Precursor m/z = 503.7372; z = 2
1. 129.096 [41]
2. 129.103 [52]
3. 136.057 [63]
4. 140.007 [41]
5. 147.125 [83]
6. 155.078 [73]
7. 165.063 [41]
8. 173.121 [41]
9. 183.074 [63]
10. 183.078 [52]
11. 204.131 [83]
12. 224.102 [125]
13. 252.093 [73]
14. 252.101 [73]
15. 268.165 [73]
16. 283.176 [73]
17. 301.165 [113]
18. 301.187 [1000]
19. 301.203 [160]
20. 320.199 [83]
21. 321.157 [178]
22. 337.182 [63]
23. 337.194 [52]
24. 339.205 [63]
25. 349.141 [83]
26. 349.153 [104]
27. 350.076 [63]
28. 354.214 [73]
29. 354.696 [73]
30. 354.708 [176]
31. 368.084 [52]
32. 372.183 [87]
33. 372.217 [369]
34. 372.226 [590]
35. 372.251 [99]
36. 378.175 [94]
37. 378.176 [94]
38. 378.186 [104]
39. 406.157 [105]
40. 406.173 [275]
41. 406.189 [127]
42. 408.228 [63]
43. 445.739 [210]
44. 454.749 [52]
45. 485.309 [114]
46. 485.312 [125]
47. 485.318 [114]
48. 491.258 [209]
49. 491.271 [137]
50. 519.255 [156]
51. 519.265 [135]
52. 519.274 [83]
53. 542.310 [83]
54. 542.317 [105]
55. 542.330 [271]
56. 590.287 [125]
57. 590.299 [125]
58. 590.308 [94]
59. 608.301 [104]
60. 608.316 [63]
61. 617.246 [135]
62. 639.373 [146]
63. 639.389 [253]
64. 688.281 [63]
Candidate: EAS(+79.97)PGLAPGK, 99%
PTMs: phosphorylation on S3; Matched intensity: 40%; Protein match: DEAD-box ATP-dependent RNA helicase 21 (CHLRE_13g592150v5, A0A2K3D159); Observed mass: 1005.460 Da; Stretches of unproven order: E1-S3, G9-K10
Fragment annotation: y2 at 204.131, y3 at 301.187, y4 at 372.226, y5 at 485.309, y6 at 542.330, y7 at 639.389, y7++ at 320.199, b3 at 368.084, y1-H2O at 129.103, y3-H2O at 283.176, y4-H2O at 354.214, y8-H3PO4++ at 354.708, b2-H2O at 183.078, b3-H2O at 350.076, b7-H3PO4 at 608.301, b7-H2O at 688.281, parent-H3PO4++ at 454.749, int(PGL) at 268.165, int(PGLA) at 339.205

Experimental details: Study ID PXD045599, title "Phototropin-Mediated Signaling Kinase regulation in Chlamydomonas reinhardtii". Sample source (organism): Chlamydomonas reinhardtii. Protein cleavage by trypsin. Spectra from TripleTOF 5600.